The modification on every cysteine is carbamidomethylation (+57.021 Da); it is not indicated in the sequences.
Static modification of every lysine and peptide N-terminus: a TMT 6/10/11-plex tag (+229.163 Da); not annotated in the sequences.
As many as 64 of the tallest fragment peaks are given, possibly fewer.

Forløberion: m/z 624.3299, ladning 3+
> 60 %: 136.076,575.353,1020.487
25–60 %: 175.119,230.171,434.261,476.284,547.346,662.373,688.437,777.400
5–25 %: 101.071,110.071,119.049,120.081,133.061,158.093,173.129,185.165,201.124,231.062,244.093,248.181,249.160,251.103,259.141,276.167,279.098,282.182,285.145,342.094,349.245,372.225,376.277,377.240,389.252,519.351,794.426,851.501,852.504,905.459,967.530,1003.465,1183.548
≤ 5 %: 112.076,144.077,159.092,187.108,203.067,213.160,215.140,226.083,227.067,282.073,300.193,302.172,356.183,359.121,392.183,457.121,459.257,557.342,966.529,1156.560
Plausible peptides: {"FGIDDQDYLVSLTR": "99%"}
Modifications: only the fixed ones
Mass error: +0.2 ppm
Explained intensity: 88%
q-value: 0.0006
Protein's organism: Homo sapiens
Observed mass: 1869.968 Da
Residues whose order the peaks leave open: none
Fragment assignments: y1 = 175.119; y2 = 276.167; y3 = 389.252; y4 = 476.284; y5 = 575.353; y6 = 688.437; y7 = 851.501; y8 = 966.529; b1 = 377.240; b2 = 434.261; b3 = 547.346; b4 = 662.373; b5 = 777.400; b6 = 905.459; b7 = 1020.487; b8 = 1183.548; y1-NH3 = 158.093; y2-NH3 = 259.141; y3-NH3 = 372.225; y4-NH3 = 459.257; y5-H2O = 557.342; b7-NH3 = 1003.465; a1 = 349.245; a3 = 519.351; internal-SL-CO = 173.129; internal-LV-CO = 185.165; internal-VS = 187.108; internal-SL = 201.124; internal-DD-CO = 203.067; internal-LV = 213.160; internal-LT = 215.140; internal-DD = 231.062; internal-DQ = 244.093; internal-DY-CO = 251.103; internal-DY = 279.098; internal-LVS-H2O = 282.182; internal-LVS = 300.193; internal-SLT = 302.172; internal-DDQ = 359.121; internal-DYL = 392.183; immonium Q = 101.071; immonium F = 120.081; immonium Y = 136.076; tag ion = 230.171

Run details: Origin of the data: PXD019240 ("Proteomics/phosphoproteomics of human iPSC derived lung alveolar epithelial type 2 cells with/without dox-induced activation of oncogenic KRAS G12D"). Species of origin: Homo sapiens. Recorded for this sample: strain: iPSC line with NKX2-1 GFP and SFTPC tdTomato reporters; material: iPSC-derived alveolar epithelial type 2 cells; genotype: doxycycline-inducible KRAS G12D in AAVS1; extract: whole proteome; tmt mix: doxycycline vs vehicle. Cleaved with trypsin. Measurements were performed with Q Exactive HF-X as the instrument. The software merged each recognised isotope cluster into one peak at charge 1.